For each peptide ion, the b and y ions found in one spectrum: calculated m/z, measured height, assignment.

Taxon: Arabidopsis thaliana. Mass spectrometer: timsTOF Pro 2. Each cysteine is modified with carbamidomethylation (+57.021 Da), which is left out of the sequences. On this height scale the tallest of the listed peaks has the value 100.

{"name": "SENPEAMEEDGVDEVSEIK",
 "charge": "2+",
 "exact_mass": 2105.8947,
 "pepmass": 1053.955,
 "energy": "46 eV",
 "MZ": [260.1969, 331.1248, 476.2715, 557.2202, 575.3399, 628.2573, 704.3825, 759.2978, 819.4094, 975.4993, 1090.5262, 1219.5688, 1288.4998, 1348.6115, 1479.6520, 1532.5693],
 "intensity": [68, 93, 63, 100, 48, 63, 52, 56, 32, 82, 25, 32, 75, 53, 28, 10],
 "annotation": ["y2", "b3", "y4", "b5", "y5", "b6", "y6", "b7", "y7", "y9", "y10", "y11", "b12", "y12", "y13", "b14"]}

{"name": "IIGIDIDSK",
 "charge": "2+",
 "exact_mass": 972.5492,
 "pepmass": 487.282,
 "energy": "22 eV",
 "MZ": [284.1969, 349.1718, 462.2558, 577.2828, 690.3668, 747.3883, 860.4724],
 "intensity": [58, 24, 36, 47, 29, 100, 22],
 "annotation": ["b3", "y3", "y4", "y5", "y6", "y7", "y8"]}

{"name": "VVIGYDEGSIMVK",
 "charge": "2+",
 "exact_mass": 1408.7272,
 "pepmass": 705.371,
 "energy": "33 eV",
 "MZ": [312.2282, 634.3593, 763.4019, 878.4288, 1041.4921, 1098.5135, 1211.5977],
 "intensity": [100, 52, 77, 84, 24, 70, 39],
 "annotation": ["b3", "y6", "y7", "y8", "y9", "y10", "y11"]}

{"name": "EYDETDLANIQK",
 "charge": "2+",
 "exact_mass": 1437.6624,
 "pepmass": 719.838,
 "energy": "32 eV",
 "MZ": [275.1714, 388.2554, 502.2984, 573.3355, 638.2304, 686.4196, 753.2574, 801.4465, 902.4942, 1031.5367, 1146.5637],
 "intensity": [95, 83, 77, 100, 45, 92, 99, 34, 77, 60, 59],
 "annotation": ["y2", "y3", "y4", "y5", "b5", "y6", "b6", "y7", "y8", "y9", "y10"]}

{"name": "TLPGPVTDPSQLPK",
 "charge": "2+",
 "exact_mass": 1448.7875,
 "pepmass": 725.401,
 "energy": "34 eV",
 "MZ": [669.3930, 784.4199, 885.4677, 1081.5887, 1138.6102, 1235.6631],
 "intensity": [70, 54, 100, 60, 83, 60],
 "annotation": ["y6", "y7", "y8", "y10", "y11", "y12"]}

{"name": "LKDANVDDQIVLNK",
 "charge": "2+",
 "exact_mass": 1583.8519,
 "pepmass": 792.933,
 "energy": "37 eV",
 "MZ": [357.2133, 374.2398, 473.3082, 586.3923, 641.3617, 714.4509, 756.3887, 829.4778, 871.4156, 944.5048, 999.4742, 1043.5731, 1112.5582, 1157.6161, 1228.6532, 1324.7107, 1343.6802],
 "intensity": [67, 81, 79, 72, 69, 52, 18, 41, 100, 65, 74, 25, 48, 79, 64, 44, 38],
 "annotation": ["b3", "y3", "y4", "y5", "b6", "y6", "b7", "y7", "b8", "y8", "b9", "y9", "b10", "y10", "y11", "b12", "y12"]}

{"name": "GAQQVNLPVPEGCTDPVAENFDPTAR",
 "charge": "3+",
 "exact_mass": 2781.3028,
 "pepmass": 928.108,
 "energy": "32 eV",
 "MZ": [385.1830, 444.2565, 484.2514, 560.2751, 598.2944, 608.8015, 666.3149, 706.3519, 711.3784, 820.3948, 907.4996, 938.4125, 949.4374, 1004.5524, 1020.4745, 1036.4731, 1119.5430, 1133.5950, 1150.0366, 1199.5708, 1216.5957, 1331.6227, 1350.6471, 1566.7217],
 "intensity": [36, 52, 59, 16, 6, 41, 66, 41, 91, 55, 89, 76, 43, 81, 86, 24, 72, 18, 100, 23, 46, 21, 48, 41],
 "annotation": ["b4", "y4", "b5", "y10^2+", "b6", "y11^2+", "y12^2+", "y6", "b7", "y7", "b9", "y17^2+", "y8", "b10", "y9", "y19^2+", "y10", "b11", "y21^2+", "y22^2+", "y11", "y12", "b13", "b15"]}

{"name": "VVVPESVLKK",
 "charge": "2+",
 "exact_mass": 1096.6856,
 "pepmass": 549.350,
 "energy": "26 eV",
 "MZ": [574.3923, 703.4349, 800.4876, 899.5560, 998.6245],
 "intensity": [25, 33, 100, 40, 22],
 "annotation": ["y5", "y6", "y7", "y8", "y9"]}

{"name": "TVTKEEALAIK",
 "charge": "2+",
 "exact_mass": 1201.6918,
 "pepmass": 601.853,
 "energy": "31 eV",
 "MZ": [302.1711, 331.2340, 559.3086, 688.3512, 759.3883, 773.4404, 872.4724, 901.5353, 943.5095, 1002.5830],
 "intensity": [82, 57, 36, 41, 70, 100, 48, 93, 70, 62],
 "annotation": ["b3", "y3", "b5", "b6", "b7", "y7", "b8", "y8", "b9", "y9"]}

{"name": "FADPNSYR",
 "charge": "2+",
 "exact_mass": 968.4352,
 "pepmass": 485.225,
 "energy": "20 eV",
 "MZ": [425.2143, 539.2573, 636.3100, 751.3369, 822.3741],
 "intensity": [57, 70, 100, 91, 34],
 "annotation": ["y3", "y4", "y5", "y6", "y7"]}